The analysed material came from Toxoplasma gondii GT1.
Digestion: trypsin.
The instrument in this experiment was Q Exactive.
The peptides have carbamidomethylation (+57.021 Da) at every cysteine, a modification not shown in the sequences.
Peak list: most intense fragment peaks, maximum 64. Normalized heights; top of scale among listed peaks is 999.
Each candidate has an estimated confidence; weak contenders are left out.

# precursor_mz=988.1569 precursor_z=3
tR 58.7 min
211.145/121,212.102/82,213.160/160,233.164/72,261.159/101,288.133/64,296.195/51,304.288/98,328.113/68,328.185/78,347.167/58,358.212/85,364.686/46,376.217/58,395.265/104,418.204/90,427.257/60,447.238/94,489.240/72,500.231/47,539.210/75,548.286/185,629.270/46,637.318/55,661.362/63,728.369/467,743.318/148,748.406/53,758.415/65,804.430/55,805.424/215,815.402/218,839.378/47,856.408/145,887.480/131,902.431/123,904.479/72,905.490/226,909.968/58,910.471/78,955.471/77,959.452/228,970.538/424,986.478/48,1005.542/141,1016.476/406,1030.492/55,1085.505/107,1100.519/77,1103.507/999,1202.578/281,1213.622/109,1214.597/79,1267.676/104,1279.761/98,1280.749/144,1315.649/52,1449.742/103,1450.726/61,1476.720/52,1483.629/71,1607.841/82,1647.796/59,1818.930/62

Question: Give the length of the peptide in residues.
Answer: Peptide length = 29 residues.

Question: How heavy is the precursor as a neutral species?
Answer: Using (m/z − 1.00728) × 3, the mass is 2961.449 Da.

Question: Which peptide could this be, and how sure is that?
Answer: IFWTPLFPLSSDENLVSGGSSPAAAAGDR
Confidence in the match: 0.99

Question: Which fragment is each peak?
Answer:
- int. PL, 211.15
- int. LV, 213.16
- a2+, 233.16
- b2+, 261.16
- int. WT, 288.13
- y3+, 347.17
- int. PLF, 358.21
- y8++, 364.69
- y4+, 418.20
- b3+, 447.24
- y5+, 489.24
- y12-NH3++, 500.23
- b4+, 548.29
- y8+, 728.37
- b6+, 758.42
- y9+, 815.40
- b7-H2O+, 887.48
- y10+, 902.43
- b7+, 905.49
- y11+, 959.45
- y12+, 1016.48
- y13-H2O+, 1085.51
- y13+, 1103.51
- y14+, 1202.58
- y15+, 1315.65
- b14+, 1647.80

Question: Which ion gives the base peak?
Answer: The m/z 1103.507 peak is y13+, meaning the last 13 residues (SGGSSPAAAAGDR), charge 1+.

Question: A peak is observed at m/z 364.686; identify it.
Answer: The peak at m/z 364.686 comes from y8++, that is, the last 8 residues (PAAAAGDR), charge 2+.

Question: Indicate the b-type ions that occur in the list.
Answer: b2, b3, b4, b6, b7 and b14.

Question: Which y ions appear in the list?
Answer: y3, y4, y5, y8, y9, y10, y11, y12, y13, y14 and y15.